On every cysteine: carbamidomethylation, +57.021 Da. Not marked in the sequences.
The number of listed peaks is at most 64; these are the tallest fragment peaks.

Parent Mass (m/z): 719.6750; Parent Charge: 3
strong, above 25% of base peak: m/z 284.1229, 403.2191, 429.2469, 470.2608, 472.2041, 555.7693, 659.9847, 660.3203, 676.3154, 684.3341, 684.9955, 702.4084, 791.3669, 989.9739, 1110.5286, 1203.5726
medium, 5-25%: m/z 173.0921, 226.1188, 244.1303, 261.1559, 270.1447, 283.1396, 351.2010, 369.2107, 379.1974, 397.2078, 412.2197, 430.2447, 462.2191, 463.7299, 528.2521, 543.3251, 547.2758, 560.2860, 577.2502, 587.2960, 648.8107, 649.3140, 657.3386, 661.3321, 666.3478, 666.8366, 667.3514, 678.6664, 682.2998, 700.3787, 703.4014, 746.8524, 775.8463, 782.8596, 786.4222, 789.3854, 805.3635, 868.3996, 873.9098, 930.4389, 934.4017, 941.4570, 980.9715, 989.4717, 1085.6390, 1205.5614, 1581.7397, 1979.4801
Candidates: {"(+42.01)-M(+15.99)VSSLPSTADPSHQTMPANK": "probable, 90%"}
Modifications: acetylation on the N-terminus and oxidation on M1 | Monoisotopic mass: 2155.9878 Da | Share of listed intensity explained: 34% | Bond coverage: 9 of 19 | Organism: Homo sapiens | Precursor neutral mass: 2156.003 Da | Order not shown by the fragments: M1-L5, P6-T8, A9-D10, P11-S12, P17-A18, N19-K20
Annotation: y2 = 261.1559; y4 = 429.2469; y5 = 560.2860; y6 = 661.3321; y7 = 789.3854; y8++ = 463.7299; y10 = 1110.5286; y10++ = 555.7693; y12++ = 648.8107; y15 = 1581.7397; y15++ = 791.3669; y2-NH3 = 244.1303; y4-NH3 = 412.2197; y15-NH3++ = 782.8596; PAN internal = 283.1396; ADP internal = 284.1229; PSTAD internal = 472.2041; PSHQTM internal = 682.2998; y12++ M+1 = 649.3140

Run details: Species of origin: Homo sapiens. Recorded for this sample: run type: fraction series; strain: MHCC97H; material: cells; health: hepatocellular carcinoma; method: Q Exactive, data-dependent LC-MS/MS; fraction: fraction 2. Ions fragmented via HCD.